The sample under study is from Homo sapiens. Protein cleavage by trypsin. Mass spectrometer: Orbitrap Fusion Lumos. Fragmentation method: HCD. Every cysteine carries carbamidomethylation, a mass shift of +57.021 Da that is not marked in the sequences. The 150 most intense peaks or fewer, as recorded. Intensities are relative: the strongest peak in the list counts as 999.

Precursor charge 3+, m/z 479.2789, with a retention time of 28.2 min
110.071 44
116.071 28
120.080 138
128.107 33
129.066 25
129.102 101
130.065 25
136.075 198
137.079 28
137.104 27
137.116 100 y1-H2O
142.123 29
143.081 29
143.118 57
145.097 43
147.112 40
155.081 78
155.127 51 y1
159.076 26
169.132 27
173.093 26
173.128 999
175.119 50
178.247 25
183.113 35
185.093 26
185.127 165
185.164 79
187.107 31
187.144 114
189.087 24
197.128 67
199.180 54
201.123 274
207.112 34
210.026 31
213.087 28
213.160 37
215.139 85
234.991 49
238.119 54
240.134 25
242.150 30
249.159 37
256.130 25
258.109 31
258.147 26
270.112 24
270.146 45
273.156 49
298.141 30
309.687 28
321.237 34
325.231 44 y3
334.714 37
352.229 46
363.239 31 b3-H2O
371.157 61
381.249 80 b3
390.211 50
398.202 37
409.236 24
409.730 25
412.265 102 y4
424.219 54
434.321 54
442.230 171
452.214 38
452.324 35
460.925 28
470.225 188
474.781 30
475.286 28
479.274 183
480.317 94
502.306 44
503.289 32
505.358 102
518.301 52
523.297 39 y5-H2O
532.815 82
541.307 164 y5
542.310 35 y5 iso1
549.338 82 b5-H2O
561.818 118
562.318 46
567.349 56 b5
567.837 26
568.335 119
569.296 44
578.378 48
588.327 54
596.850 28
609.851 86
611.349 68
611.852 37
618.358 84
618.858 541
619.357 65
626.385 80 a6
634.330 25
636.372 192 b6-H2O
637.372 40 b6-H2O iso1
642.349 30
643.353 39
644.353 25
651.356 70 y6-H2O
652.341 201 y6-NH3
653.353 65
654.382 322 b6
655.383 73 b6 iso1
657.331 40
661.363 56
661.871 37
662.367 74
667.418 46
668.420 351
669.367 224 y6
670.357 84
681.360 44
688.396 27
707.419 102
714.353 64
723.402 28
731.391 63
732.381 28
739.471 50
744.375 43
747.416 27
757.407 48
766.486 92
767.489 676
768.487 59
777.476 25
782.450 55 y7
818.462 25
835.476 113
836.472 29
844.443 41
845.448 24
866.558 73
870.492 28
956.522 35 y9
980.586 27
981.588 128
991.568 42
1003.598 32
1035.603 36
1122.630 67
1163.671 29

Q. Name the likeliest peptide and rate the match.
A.
1. R[Label:13C(6)15N(4)]LTVSSLQESGLK[Label:13C(6)15N(2)] (confidence 0.99)

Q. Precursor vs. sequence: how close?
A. Calc. m/z 479.2793, error -0.9 ppm.

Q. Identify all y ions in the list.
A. y1, y3, y4, y5, y6, y7 and y9.